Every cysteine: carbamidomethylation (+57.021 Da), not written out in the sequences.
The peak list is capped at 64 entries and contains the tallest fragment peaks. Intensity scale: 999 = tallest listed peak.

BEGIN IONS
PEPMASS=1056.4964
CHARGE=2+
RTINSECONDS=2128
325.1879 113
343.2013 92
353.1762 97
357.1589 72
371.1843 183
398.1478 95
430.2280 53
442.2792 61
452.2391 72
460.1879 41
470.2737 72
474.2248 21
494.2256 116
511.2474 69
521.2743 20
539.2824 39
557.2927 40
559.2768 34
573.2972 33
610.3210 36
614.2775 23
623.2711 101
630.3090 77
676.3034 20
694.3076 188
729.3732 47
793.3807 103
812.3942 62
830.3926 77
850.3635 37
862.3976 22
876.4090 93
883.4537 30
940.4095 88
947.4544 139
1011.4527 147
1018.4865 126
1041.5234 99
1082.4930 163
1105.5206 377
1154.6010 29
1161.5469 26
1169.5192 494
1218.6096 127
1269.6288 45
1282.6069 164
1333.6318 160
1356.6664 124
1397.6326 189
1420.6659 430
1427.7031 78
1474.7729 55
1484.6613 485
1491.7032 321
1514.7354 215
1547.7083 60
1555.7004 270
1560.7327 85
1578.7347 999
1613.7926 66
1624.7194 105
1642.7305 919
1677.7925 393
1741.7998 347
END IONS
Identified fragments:
- 494.2256: y4
- 623.2711: y5
- 694.3076: y6
- 793.3807: y7
- 940.4095: y8
- 1011.4527: y9
- 1082.4930: y10
- 1169.5192: y11
- 1282.6069: y12
- 1397.6326: y13
- 1484.6613: y14
- 1555.7004: y15
- 1642.7305: y16
- 1741.7998: y17
- 557.2927: b6
- 830.3926: b9
- 430.2280: y4-CH4SO
- 559.2768: y5-CH4SO
- 630.3090: y6-CH4SO
- 676.3034: y6-H2O
- 876.4090: y8-CH4SO
- 947.4544: y9-CH4SO
- 1018.4865: y10-CH4SO
- 1105.5206: y11-CH4SO
- 1218.6096: y12-CH4SO
- 1333.6318: y13-CH4SO
- 1420.6659: y14-CH4SO
- 1491.7032: y15-CH4SO
- 1578.7347: y16-CH4SO
- 1624.7194: y16-H2O
- 1677.7925: y17-CH4SO
- 862.3976: y17-H2O^2
- 539.2824: b6-H2O
- 610.3210: b7-H2O
Best hit: EGAIVSASDISAAM[+15.9949]VAEAEM[+15.9949]K
How sure: high
PTMs: oxidation on M14 and oxidation on M20
Precursor mass error: +1.0 ppm
Intensity explained: 78%
Protein match: Magnesium protoporphyrin IX methyltransferase, chloroplastic (CHLM, Q9SW18)
Organism: Arabidopsis thaliana

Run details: The origin of the sample is Arabidopsis thaliana. Sample conditions: strain: Col-0; time: 2.5 weeks growth; medium: soil, 16 hour photoperiod. Digestion of the proteins employed trypsin. Data acquired on Q Exactive.